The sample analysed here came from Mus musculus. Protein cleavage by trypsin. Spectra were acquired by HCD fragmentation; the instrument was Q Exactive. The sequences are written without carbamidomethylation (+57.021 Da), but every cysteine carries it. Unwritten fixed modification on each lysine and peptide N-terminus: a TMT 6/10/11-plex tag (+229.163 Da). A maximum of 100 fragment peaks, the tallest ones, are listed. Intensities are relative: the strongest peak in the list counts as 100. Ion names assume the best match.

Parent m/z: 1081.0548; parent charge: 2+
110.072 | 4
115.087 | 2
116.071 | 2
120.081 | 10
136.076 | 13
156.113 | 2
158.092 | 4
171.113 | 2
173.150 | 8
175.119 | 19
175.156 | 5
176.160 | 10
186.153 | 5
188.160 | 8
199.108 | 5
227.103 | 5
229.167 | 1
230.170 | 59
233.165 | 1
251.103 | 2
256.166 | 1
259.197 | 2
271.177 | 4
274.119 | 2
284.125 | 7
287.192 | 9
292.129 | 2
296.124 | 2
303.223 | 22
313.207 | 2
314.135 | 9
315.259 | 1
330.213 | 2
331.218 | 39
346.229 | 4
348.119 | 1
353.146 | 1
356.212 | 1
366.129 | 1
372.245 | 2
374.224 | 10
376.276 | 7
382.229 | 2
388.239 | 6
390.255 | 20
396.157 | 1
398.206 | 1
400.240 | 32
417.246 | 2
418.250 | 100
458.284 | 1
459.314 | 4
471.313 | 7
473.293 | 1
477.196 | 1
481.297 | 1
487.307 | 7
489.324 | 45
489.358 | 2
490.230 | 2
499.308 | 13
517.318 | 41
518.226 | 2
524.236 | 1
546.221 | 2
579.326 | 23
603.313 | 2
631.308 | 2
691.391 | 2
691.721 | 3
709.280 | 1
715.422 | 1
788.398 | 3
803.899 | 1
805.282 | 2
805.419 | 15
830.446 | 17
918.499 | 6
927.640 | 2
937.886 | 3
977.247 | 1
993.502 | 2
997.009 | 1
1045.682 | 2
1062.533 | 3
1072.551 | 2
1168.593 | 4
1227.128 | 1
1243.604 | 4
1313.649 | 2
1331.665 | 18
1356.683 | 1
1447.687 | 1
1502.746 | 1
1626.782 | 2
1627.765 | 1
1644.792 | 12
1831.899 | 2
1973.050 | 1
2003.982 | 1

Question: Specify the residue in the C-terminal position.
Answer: R, that is, arginine.

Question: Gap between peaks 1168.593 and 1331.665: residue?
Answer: A difference of 163.072 is observed; it matches tyrosine (Y), residue mass 163.063.

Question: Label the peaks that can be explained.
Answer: 175.119: y1; 579.326: y5; 805.419: y7; 918.499: y8; 1168.593: y10; 1331.665: y11; 1644.792: y14; 331.218: b1; 418.250: b2; 517.318: b3; 715.422: b5; 830.446: b6; 993.502: b7; 1243.604: b9; 1356.683: b10; 158.092: y1-NH3; 271.177: y2-NH3; 788.398: y7-NH3; 1313.649: y11-H2O; 1626.782: y14-H2O; 1627.765: y14-NH3; 400.240: b2-H2O; 499.308: b3-H2O; 1062.533: b8-H2O; 303.223: a1; 390.255: a2; 489.324: a3; 1072.551: prec-NH3++; 171.113: internal-PT-CO; 199.108: internal-PT; 227.103: internal-PE; 251.103: internal-YS; 274.119: internal-GSF-H2O; 284.125: internal-PEG; 292.129: internal-GSF; 296.124: internal-PTD-H2O; 314.135: internal-PTD; 348.119: internal-DYS-H2O; 366.129: internal-DYS; 477.196: internal-PTDY; 518.226: internal-PEGSF; 631.308: internal-PEGSFI; 120.081: imm. F; 136.076: imm. Y; 230.170: whole tag

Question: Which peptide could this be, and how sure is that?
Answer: {"TSVPTDYSYLPEGSFIR": "99%"}

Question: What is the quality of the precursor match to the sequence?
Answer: The calculated m/z comes out at 1081.0544, for an error of +0.4 ppm.